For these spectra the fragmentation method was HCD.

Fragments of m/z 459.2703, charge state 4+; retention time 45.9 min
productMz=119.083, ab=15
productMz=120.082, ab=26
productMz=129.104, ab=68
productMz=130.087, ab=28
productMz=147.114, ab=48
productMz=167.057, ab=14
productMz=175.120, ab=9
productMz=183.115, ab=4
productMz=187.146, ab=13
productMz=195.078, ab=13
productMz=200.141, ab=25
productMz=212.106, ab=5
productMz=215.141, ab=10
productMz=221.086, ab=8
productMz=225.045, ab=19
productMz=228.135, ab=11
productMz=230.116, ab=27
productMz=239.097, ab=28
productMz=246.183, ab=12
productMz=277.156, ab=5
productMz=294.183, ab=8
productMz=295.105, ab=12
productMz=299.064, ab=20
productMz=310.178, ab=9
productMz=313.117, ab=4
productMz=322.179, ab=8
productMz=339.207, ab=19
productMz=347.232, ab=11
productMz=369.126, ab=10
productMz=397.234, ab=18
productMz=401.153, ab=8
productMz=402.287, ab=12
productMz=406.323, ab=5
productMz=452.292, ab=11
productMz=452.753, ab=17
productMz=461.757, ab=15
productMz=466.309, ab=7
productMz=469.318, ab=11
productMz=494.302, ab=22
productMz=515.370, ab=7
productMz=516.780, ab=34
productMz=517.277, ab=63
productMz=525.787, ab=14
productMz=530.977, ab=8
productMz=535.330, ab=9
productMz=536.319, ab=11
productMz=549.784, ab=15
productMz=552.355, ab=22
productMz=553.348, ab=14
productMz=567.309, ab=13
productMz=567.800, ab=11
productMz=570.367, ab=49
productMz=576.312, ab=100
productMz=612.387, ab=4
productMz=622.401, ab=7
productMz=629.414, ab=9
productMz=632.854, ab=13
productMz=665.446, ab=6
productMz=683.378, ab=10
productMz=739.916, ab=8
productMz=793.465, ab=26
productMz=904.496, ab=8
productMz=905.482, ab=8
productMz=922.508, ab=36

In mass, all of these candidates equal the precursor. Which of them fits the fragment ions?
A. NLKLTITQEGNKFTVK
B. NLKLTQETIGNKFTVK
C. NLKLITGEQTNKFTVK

Option A. b and y ions matched to peaks: 18 for A, 14 for B and 11 for C.

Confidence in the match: 99%
Annotated peaks: y1 147.114 | y2 246.183 | y3 347.232 | y4 494.302 | y5 622.401 | y7 793.465 | y7++ 397.234 | y8 922.508 | y8++ 461.757 | y9++ 525.787 | y10++ 576.312 | y11++ 632.854 | y12++ 683.378 | y13++ 739.916 | y14+++ 536.319 | b2 228.135 | b4 469.318 | b5 570.367 | y1-H2O 129.104 | y1-NH3 130.087 | y8-H2O 904.496 | y8-NH3 905.482 | y8-H2O++ 452.753 | y9-H2O++ 516.780 | y9-NH3++ 517.277 | y10-H2O++ 567.309 | y10-NH3++ 567.800 | b3-NH3 339.207 | b4-NH3 452.292 | b5-H2O 552.355 | b6-H2O 665.446 | a2 200.141 | internal-LT-CO 187.146 | internal-TQ-H2O 212.106 | internal-LT 215.141 | internal-TQ 230.116 | immonium F 120.082